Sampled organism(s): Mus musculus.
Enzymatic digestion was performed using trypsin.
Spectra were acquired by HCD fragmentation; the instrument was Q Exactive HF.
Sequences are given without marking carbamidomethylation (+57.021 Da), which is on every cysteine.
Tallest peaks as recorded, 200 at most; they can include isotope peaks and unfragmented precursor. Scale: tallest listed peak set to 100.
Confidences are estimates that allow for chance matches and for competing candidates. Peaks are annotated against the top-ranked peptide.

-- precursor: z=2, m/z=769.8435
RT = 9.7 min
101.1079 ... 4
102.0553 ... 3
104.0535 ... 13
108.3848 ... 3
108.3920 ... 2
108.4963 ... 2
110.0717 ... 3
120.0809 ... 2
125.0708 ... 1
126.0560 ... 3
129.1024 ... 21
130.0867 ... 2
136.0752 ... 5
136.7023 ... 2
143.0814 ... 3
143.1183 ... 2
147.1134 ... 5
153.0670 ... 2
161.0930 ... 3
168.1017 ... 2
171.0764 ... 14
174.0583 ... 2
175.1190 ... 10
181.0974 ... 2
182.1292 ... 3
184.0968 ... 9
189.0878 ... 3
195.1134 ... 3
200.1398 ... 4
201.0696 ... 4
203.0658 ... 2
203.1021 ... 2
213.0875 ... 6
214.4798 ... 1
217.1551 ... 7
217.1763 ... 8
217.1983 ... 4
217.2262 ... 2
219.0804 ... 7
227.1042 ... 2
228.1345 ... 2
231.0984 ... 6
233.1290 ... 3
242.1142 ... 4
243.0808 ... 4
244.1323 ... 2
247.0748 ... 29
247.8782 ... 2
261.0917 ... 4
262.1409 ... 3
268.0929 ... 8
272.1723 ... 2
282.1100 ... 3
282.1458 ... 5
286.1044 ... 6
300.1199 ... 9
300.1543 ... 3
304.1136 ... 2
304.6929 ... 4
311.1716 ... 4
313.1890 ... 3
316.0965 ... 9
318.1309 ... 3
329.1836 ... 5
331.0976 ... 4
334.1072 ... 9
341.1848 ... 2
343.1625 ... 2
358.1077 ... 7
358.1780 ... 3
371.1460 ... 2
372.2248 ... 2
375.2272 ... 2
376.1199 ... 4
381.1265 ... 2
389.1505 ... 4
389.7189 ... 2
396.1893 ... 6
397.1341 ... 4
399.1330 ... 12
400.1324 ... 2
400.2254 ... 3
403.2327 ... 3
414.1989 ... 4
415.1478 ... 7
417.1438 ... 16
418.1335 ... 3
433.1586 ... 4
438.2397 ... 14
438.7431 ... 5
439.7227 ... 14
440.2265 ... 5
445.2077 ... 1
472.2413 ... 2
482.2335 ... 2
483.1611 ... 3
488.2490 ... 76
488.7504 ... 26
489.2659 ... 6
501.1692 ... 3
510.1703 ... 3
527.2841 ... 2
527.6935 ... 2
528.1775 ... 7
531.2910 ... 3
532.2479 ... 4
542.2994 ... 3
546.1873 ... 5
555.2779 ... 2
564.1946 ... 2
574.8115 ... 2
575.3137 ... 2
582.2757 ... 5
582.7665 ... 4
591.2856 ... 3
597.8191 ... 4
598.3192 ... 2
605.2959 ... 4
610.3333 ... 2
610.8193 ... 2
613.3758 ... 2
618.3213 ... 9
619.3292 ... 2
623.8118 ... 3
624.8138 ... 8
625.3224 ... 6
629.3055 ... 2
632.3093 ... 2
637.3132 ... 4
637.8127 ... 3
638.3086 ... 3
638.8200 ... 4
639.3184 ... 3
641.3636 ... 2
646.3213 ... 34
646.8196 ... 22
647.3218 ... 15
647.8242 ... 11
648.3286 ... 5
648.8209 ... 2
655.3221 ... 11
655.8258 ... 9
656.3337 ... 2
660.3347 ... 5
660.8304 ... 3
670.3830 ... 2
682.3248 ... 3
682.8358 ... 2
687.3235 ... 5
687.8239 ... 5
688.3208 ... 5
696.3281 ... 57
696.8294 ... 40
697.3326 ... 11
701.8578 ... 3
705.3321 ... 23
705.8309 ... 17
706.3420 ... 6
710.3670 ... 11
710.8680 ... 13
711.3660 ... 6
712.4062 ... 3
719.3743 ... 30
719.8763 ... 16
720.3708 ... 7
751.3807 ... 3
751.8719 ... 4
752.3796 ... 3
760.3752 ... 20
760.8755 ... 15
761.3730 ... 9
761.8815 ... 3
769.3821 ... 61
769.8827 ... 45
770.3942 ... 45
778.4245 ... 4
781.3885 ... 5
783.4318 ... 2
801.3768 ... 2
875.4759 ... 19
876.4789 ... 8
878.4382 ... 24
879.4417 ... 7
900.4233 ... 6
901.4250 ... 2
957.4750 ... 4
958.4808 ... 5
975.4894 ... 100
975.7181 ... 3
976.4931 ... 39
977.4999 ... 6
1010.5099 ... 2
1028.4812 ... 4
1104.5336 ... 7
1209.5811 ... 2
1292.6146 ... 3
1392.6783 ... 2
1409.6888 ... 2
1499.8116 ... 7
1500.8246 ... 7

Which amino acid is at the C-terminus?
That is arginine (R).

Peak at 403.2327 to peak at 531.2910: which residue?
The residue mass of glutamine (Q) is 128.0586, which matches the gap of 128.0583.

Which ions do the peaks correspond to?
102.0553 [imm E] | 104.0535 [imm M] | 136.0752 [imm Y] | 175.1190 [y1] | 219.0804 [a2] | 247.0748 [b2] | 286.1044 [DST-H2O internal] | 300.1199 [STE-H2O internal] | 304.1136 [DST internal] | 316.0965 [b3-H2O] | 318.1309 [STE internal] | 334.1072 [b3] | 358.1780 [PPY internal] | 403.2327 [y2] | 417.1438 [b4-H2O] | 433.1586 [DSTE internal] | 439.7227 [y6 2+] | 440.2265 [y6 2+ iso1] | 445.2077 [PPYS internal] | 488.2490 [y7 2+] | 488.7504 [y7 2+ iso1] | 531.2910 [y3] | 546.1873 [b5-H2O] | 564.1946 [b5] | 618.3213 [y4] | 619.3292 [y4 iso1] | 781.3885 [y5] | 801.3768 [PPYSQK[Succinyl] internal] | 878.4382 [y6] | 879.4417 [y6 iso1] | 957.4750 [y7-H2O] | 975.4894 [y7] | 976.4931 [y7 iso1] | 977.4999 [y7 iso2] | 1104.5336 [y8] | 1292.6146 [y10]

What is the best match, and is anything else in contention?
{"MDSTEPPYSQK[Succinyl]R": "99%"}

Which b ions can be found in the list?
b2, b3 and b5.